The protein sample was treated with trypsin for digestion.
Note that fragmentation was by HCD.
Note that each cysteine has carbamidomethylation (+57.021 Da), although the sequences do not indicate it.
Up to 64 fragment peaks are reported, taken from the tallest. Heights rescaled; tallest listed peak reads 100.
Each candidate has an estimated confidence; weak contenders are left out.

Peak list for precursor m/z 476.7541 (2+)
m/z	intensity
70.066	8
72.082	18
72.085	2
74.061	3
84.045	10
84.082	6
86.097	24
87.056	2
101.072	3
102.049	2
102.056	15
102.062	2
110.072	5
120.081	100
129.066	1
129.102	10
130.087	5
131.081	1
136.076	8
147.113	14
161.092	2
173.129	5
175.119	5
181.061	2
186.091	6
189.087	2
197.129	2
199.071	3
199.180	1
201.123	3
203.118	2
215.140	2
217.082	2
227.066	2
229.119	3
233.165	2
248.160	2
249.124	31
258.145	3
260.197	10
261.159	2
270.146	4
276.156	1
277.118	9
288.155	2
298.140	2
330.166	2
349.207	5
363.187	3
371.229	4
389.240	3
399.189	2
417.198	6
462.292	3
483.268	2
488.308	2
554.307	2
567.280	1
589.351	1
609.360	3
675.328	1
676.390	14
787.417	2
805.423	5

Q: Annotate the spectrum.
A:
y1 +K	147.113
y2 +L	260.197
y3 +E	389.240
y4 +V	488.308
y5 +T	589.351
y6 +S	676.390
y7 +E	805.423
b2 +FE	277.118
y1-H2O	129.102
y1-NH3	130.087
y3-H2O	371.229
y7-H2O	787.417
a2	249.124
int ST-CO	161.092
int TV-CO	173.129
int ST	189.087
int ES-H2O	199.071
int TV	201.123
int ES	217.082
int VE	229.119
int STV-H2O	270.146
int STV	288.155
int TVE	330.166
int ESTV	417.198
imm(V)	72.082
imm(T)	74.061
imm(E-H2O)	84.045
imm(K-NH3)	84.082
imm(L/I)	86.097
imm(E)	102.056
imm(F)	120.081

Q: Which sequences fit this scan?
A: FESTVELK - 0.99